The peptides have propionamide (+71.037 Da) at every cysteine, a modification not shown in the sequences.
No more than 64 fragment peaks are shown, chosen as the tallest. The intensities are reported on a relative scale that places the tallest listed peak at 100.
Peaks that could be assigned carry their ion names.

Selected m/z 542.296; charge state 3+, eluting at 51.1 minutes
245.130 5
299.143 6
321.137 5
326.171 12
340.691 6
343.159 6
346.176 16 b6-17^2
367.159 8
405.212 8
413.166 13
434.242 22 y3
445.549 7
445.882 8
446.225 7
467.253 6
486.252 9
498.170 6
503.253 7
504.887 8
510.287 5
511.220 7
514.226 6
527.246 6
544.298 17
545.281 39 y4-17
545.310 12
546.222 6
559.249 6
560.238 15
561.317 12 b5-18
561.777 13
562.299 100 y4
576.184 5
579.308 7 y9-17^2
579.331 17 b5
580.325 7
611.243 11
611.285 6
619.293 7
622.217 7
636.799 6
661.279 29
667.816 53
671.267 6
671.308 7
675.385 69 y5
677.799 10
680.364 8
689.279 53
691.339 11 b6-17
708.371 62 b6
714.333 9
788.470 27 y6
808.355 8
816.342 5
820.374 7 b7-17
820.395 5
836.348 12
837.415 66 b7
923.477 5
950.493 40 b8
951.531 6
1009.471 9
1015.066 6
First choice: LIHSQEELIQCLK
Chance of being right: 0.99
Formula: C71H121N19O22S
Calculated mass: 1623.8654 Da
Matched intensity: 50%
Cleavages seen: 6 of 12
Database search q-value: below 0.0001
Protein's organism: Homo sapiens
Measured neutral mass: 1623.866 Da
Residues the ladder does not order: L1-Q5, C11-K13
Likely interfering peptide: FPAEDEFPDLSAHNNHMAK, 4+, precursor 543.25. Ions: b2 245.130, y4 486.252, b5 560.238, b6 689.279, y6 714.333, b7 836.348

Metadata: Taxon: Homo sapiens. Sample details: material: cerebral cortex; clinical group: chronic traumatic encephalopathy; extract: sarkosyl-insoluble fraction. The sample was digested using trypsin. MS instrument: timsTOF Pro.